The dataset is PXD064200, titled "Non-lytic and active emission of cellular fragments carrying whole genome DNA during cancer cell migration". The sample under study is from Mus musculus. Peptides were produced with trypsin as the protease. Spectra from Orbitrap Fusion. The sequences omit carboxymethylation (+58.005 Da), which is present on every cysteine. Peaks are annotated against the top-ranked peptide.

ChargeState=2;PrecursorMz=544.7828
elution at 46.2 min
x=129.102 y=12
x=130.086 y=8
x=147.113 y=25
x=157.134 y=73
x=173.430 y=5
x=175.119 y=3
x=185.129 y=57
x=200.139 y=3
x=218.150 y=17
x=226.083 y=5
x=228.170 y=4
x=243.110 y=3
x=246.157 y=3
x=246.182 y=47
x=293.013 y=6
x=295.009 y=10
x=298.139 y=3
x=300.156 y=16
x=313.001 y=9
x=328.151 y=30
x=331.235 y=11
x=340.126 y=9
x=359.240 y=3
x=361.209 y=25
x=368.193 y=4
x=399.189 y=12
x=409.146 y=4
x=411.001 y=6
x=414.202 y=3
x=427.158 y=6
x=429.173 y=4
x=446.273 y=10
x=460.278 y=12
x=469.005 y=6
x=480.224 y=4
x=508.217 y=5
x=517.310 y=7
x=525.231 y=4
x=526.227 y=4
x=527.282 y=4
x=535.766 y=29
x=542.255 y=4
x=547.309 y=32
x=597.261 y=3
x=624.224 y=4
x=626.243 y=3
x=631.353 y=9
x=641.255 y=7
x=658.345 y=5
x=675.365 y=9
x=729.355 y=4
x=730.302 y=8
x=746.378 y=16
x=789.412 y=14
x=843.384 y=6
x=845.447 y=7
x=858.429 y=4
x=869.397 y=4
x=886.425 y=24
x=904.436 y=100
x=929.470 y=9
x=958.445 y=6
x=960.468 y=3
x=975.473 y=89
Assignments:
| m/z | ion |
|---|---|
| 147.113 | y1 +K |
| 246.182 | y2 +V |
| 361.209 | y3 +D |
| 460.278 | y4 +V |
| 547.309 | y5 +S |
| 675.365 | y6 +Q |
| 789.412 | y7 +N |
| 904.436 | y8 +S[+27.9949] |
| 975.473 | y9 +A |
| 185.129 | b2 +IA |
| 300.156 | b3 +S[+27.9949] |
| 414.202 | b4 +N |
| 542.255 | b5 +Q |
| 843.384 | b8 +SVD |
| 129.102 | y1-18 |
| 130.086 | y1-17 |
| 228.170 | y2-18 |
| 658.345 | y6-17 |
| 886.425 | y8-18 |
| 958.445 | y9-17 |
| 525.231 | b5-17 |
| 157.134 | a2 |
| 243.110 | int NQ |
| 429.173 | int AS[+27.9949]NQ |
Leading candidate: IAS[+27.9949]NQSVDVK 0.90
Theoretical neutral mass: 1087.5510 Da | Share of listed intensity explained: 66% | Bond coverage: 9 of 9 | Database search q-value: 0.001 | Neutral mass: 1087.551 Da